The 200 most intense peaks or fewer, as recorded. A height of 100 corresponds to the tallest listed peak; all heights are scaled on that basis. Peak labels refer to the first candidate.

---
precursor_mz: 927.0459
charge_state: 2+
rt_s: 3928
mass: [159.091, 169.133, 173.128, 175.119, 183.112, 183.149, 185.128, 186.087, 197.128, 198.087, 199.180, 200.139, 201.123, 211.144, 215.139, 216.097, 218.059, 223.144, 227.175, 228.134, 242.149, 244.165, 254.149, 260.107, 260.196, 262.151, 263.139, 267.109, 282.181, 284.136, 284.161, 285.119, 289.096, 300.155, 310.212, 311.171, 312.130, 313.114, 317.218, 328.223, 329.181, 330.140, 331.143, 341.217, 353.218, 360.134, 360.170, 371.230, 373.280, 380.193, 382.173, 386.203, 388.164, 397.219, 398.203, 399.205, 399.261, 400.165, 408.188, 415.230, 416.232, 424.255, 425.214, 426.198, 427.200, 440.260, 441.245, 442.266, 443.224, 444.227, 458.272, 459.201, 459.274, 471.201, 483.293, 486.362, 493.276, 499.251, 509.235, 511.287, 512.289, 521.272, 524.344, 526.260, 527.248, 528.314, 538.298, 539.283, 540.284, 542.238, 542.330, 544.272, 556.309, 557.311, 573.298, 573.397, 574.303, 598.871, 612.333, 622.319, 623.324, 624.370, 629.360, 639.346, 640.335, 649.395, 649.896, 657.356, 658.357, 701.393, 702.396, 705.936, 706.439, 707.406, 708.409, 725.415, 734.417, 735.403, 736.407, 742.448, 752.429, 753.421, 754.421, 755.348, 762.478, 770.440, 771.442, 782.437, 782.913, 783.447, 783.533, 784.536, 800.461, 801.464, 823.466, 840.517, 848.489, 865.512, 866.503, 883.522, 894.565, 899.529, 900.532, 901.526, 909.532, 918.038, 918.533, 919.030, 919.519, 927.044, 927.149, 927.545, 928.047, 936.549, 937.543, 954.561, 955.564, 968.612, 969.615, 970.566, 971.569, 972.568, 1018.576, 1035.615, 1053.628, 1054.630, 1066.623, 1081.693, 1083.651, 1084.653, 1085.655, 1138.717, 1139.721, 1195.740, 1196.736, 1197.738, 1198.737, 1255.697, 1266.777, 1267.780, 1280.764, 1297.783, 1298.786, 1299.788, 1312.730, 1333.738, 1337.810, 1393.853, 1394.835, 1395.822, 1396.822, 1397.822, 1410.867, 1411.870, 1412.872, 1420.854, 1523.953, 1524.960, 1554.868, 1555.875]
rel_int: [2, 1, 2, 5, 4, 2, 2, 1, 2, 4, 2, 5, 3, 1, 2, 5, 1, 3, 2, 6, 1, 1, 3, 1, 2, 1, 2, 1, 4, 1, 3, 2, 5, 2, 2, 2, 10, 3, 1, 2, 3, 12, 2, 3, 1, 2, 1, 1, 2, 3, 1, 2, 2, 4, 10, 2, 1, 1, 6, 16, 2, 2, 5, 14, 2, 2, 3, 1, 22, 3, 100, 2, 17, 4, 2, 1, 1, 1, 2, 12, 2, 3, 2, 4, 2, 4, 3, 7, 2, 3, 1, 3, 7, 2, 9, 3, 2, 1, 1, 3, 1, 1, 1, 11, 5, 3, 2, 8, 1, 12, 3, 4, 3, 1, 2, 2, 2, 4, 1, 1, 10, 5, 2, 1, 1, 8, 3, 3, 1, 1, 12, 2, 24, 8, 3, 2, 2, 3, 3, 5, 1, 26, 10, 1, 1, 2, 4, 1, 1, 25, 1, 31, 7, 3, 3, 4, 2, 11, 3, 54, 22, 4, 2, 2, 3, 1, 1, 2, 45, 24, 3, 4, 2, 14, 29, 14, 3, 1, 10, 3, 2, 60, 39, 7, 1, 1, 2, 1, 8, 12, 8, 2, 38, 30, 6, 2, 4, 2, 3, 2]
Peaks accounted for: y1+ +R 175.119; y2+ +S 262.151; y4+ +PV 458.272; y5+ +D 573.298; y6+ +K 701.393; y7+ +V 800.461; y8+ +V 899.529; y9+ +A 970.566; y10+ +L 1083.651; y10++ 542.330; y11+ +L 1196.736; y11++ 598.871; y12+ +T 1297.783; y12++ 649.395; y13+ +I 1410.867; y13++ 705.936; y14+ +I 1523.953; y14++ 762.478; b3+ +GGT 216.097; b4+ +N 330.140; b5+ +I 443.224; b6+ +I 556.309; b7+ +T 657.356; b8+ +L 770.440; b9+ +L 883.522; b10+ +A 954.561; b11+ +V 1053.628; b14+ +VKD 1395.822; y4-H2O+ 440.260; y4-NH3+ 441.245; y10-NH3+ 1066.623; y12-NH3+ 1280.764; b3-H2O+ 198.087; b4-H2O+ 312.130; b4-NH3+ 313.114; b5-H2O+ 425.214; b5-NH3+ 426.198; b6-H2O+ 538.298; b6-NH3+ 539.283; b7-H2O+ 639.346; b7-NH3+ 640.335; b8-H2O+ 752.429; b9-H2O+ 865.512; b9-NH3+ 866.503; b10-H2O+ 936.549; b11-H2O+ 1035.615; a5+ 415.230; a6+ 528.314; a7+ 629.360; a8+ 742.448; precursor-H2O++ 918.038; precursor-NH3++ 918.533; precursor++ 927.044; int. PV-CO 169.133; int. LA 185.128; int. PV 197.128; int. II-CO 199.180; int. NI-CO 200.139; int. IT 215.139; int. II 227.175; int. NI 228.134; int. PVS 284.161; int. IIT-H2O 310.212; int. TNI-H2O 311.171; int. IIT 328.223; int. TNI 329.181; int. NII 341.217; int. GTNI 386.203; int. TLLA 399.261; int. TNII 442.266; b4+ 13C 331.143; a5+ 13C 416.232; b5-NH3+ 13C 427.200; b5+ 13C 444.227; y4+ 13C 459.274; b6-NH3+ 13C 540.284; b6+ 13C 557.311; y5+ 13C 574.303; y12++ 13C 649.896; b7+ 13C 658.357; y6+ 13C 702.396; y13++ 13C 706.439; b8+ 13C 771.442; y7+ 13C 801.464; y8+ 13C 900.532; precursor-NH3++ 13C 919.030; precursor++ 13C 927.545; precursor++ 13C2 928.047; b10+ 13C 955.564; y9+ 13C 971.569; y9+ 13C2 972.568; b11+ 13C 1054.630; y10+ 13C 1084.653; y10+ 13C2 1085.655; y11+ 13C 1197.738; y11+ 13C2 1198.737; y12+ 13C 1298.786; y12+ 13C2 1299.788; b14+ 13C 1396.822; b14+ 13C2 1397.822; y13+ 13C 1411.870; y13+ 13C2 1412.872; y14+ 13C 1524.960
Putative peptide: GGTNIITLLAVVKDPVSR, near certain, 99%
Modified residues: none
Chemical formula: C82H145N23O25
Precursor mass error: -0.5 ppm
Matched intensity: 78%
Backbone bonds with an ion: 14 of 17
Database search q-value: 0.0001
Protein: Casein kinase II subunit alpha (CkIIalpha, P08181)
Position in protein: 88-105
Protein's organism: Drosophila melanogaster
Precursor neutral mass: 1852.077 Da
Residues the ladder does not order: G1-T3, P15-V16
Likely also present: VTVC[+57.0215]GAAGGIGQPLSLLLK, charge 2, m/z 927.53; its peaks: b2+ 201.123; y2+ 260.196; y3+ 373.280; y4+ 486.362; y5+ 573.397; y7+ 783.533; y9+ 968.612; y10+ 1081.693; y11+ 1138.717; y12+ 1195.740; y13+ 1266.777; y14+ 1337.810; y15+ 1394.835; y16+ 1554.868

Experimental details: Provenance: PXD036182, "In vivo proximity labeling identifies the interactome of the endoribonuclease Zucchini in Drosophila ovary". Sample organism: Drosophila melanogaster. Proteins were subjected to digestion with trypsin. Peptides were fragmented with HCD and the spectra were recorded on Orbitrap Eclipse.